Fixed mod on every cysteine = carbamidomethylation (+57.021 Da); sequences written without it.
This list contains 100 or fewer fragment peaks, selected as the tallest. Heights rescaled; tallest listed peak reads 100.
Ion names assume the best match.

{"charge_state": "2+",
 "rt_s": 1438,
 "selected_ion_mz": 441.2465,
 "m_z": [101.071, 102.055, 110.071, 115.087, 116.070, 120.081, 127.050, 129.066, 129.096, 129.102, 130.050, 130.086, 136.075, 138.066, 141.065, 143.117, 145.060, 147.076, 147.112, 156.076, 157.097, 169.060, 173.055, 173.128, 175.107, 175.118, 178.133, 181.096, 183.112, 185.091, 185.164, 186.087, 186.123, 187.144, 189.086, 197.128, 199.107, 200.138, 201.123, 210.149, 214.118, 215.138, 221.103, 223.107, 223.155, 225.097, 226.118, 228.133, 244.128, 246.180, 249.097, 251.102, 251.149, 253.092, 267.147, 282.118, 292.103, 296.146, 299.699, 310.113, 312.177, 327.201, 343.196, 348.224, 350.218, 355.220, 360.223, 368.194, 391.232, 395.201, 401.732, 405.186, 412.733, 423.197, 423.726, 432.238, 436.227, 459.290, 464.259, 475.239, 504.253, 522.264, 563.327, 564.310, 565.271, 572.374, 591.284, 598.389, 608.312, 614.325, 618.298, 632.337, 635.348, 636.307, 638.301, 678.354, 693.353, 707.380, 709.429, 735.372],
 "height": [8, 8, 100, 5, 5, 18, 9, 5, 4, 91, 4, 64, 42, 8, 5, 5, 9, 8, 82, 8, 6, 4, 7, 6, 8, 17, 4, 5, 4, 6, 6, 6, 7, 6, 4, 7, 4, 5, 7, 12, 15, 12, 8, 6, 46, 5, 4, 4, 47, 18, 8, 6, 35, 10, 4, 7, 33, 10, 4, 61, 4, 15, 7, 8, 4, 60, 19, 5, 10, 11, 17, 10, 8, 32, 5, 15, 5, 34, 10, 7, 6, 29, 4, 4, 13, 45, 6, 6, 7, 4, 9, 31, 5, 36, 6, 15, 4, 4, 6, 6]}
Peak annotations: 110.07 Imm-H | 129.10 y1-H2O | 130.09 y1-NH3 | 145.06 a2 | 147.11 y1 | 173.06 b2 | 186.12 internal VN-CO | 214.12 internal VN | 223.16 internal HL-CO | 225.10 internal DH-CO | 246.18 y2 | 251.15 internal HL | 253.09 internal DH | 282.12 a3 | 292.10 b3-H2O | 310.11 b3 | 327.20 internal LVN | 343.20 y3-NH3 | 350.22 internal HLV | 355.22 y6^2+ | 360.22 y3 | 368.19 b7^2+ | 395.20 a4 | 405.19 b4-H2O | 412.73 y7^2+ | 423.20 b4 | 432.24 precursor-H2O^2+ | 459.29 y4 | 464.26 internal HLVN | 504.25 b5-H2O | 522.26 b5 | 572.37 y5 | 608.31 a6 | 618.30 b6-H2O | 636.31 b6 | 707.38 a7 | 709.43 y6 | 735.37 b7
Peptide: GDHLVNVK
Confidence: 0.99
Chemical formula: C38H64N12O12 | Calculated mass: 880.4767 Da | Share of listed intensity explained: 65% | Protein match: Filamin-A-like (LOC116305872, A0A6P8IWE9) | Location: 2703-2710 | Precursor neutral mass: 880.478 Da

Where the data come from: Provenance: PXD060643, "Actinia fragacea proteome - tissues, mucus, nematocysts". organism=Actinia fragacea. Enzymatic digestion was performed using trypsin. Run on Q Exactive HF.